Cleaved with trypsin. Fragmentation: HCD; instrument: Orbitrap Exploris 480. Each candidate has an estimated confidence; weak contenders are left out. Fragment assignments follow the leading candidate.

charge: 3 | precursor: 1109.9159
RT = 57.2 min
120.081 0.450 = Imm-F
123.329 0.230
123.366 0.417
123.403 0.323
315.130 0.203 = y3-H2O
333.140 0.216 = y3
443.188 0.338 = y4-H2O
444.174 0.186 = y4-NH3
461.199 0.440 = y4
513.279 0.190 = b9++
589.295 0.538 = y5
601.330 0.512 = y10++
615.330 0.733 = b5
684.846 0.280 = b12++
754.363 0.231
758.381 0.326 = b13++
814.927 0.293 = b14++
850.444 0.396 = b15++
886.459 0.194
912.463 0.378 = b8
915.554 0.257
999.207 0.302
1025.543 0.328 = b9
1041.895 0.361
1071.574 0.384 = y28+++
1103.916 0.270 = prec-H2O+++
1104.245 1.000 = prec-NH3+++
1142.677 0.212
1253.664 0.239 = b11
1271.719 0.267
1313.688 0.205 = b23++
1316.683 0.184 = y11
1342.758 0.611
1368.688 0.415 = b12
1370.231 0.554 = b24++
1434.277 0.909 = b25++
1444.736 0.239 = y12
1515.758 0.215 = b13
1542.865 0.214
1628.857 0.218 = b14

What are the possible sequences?
DRIMVPAEILDDFIAALQDIRETLKQQGE 99%